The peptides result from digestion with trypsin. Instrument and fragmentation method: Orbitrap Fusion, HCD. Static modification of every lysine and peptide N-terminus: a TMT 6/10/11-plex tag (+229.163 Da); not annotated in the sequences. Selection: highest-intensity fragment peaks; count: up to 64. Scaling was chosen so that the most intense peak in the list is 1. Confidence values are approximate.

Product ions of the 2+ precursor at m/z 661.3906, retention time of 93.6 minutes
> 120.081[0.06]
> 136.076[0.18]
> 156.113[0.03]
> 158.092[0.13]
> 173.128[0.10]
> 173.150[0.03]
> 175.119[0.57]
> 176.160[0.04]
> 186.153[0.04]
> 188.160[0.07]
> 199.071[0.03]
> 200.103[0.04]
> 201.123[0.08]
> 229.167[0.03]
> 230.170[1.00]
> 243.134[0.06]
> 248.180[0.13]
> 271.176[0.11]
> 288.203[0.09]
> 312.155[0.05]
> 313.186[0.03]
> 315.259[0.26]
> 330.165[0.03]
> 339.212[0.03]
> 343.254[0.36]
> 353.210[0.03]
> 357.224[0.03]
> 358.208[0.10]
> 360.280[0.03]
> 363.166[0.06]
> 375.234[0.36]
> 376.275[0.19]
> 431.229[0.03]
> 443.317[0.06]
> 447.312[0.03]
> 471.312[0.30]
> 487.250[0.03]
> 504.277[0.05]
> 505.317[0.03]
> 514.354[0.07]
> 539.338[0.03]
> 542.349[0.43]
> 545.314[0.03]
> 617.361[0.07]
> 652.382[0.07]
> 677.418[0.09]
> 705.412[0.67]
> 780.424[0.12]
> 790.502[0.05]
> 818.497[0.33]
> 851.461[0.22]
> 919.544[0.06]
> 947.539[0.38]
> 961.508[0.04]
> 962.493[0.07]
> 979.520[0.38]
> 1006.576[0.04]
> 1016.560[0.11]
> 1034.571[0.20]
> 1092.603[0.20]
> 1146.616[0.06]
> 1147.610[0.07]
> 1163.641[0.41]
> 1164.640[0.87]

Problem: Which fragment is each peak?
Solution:
y1 175.119
y2 288.203
y3 375.234
y4 504.277
y5 617.361
y6 780.424
y7 851.461
y8 979.520
b1 343.254
b2 471.312
b3 542.349
b4 705.412
b5 818.497
b6 947.539
b7 1034.571
y1-NH3 158.092
y2-NH3 271.176
y3-H2O 357.224
y3-NH3 358.208
y4-NH3 487.250
y8-H2O 961.508
y8-NH3 962.493
b7-H2O 1016.560
a1 315.259
a2 443.317
a3 514.354
a4 677.418
a5 790.502
a6 919.544
a7 1006.576
precursor-H2O^2 652.382
int. SL-CO 173.128
int. QA 200.103
int. SL 201.123
int. LE 243.134
int. LES-H2O 312.155
int. LES 330.165
int. QAY 363.166
Y immonium 136.076
intact tag 230.170

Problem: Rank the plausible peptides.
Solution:
1) LQAYLESLR 0.99

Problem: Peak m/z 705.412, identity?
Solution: It is b4 at m/z 705.412: the first 4 residues (LQAY), charge 1+.

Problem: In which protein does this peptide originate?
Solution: LD18447p (mRF1, Q9VK20), residues 31 to 39.

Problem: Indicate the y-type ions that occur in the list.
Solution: y1, y2, y3, y4, y5, y6, y7 and y8.

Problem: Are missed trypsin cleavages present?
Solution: None were missed.